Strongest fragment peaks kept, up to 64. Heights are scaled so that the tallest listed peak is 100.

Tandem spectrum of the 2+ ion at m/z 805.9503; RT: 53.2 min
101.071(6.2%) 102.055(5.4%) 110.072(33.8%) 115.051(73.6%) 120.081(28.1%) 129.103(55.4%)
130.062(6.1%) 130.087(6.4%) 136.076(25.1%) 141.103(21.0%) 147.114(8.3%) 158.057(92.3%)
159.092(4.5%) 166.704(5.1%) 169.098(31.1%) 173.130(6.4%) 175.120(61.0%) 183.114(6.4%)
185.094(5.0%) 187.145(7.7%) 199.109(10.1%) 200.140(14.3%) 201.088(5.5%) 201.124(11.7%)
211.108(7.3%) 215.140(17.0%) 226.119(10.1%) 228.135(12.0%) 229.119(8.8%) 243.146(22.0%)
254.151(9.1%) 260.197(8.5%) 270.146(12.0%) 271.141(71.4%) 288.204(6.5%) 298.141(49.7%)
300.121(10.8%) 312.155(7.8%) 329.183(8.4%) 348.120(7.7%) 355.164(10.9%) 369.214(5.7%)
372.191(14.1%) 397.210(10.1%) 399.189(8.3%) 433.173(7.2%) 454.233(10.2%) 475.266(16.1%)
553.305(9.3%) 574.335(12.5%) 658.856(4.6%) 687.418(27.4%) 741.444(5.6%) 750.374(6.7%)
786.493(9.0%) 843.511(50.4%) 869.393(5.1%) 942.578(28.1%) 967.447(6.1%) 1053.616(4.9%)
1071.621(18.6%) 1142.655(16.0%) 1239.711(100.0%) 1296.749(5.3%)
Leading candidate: (carb)-NITPAEVGVLVGKDR
Confidence: 99%
Explained intensity: 66%; From protein: Profilin-1 (PFN1, P07737); Protein positions: 42-56; Neutral mass: 1609.886 Da
Fragment assignments:
y12: 1239.711
b1: 158.057
b2: 271.141
y1: 175.120
y8: 843.511
internal PAE: 298.141
internal PA: 169.098
y9: 942.578
y6: 687.418
a2: 243.146
internal PA-CO: 141.103
y10: 1071.621
internal IT: 215.140
y4: 475.266
y11: 1142.655
b3: 372.191
y5: 574.335
internal TPA: 270.146
internal EV-CO: 201.124
b3-NH3: 355.164
internal PAEVG: 454.233
internal TP: 199.109
internal PAEV: 397.210
internal PAEVGV: 553.305
y7: 786.493
internal EV: 229.119
internal TPAE: 399.189
internal IT-CO: 187.145
internal EV-H2O: 211.108
a1: 130.062
internal AE: 201.088
immonium E: 102.055
y10-H2O: 1053.616

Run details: Source organism: Homo sapiens. Recorded for this sample: clinical group: histologically normal; time: adult; material: B cells; extract: basic reversed-phase peptide fractionation; method: basic reversed-phase fractionation, LTQ Orbitrap Velos; fraction: 25. Fragmentation by HCD.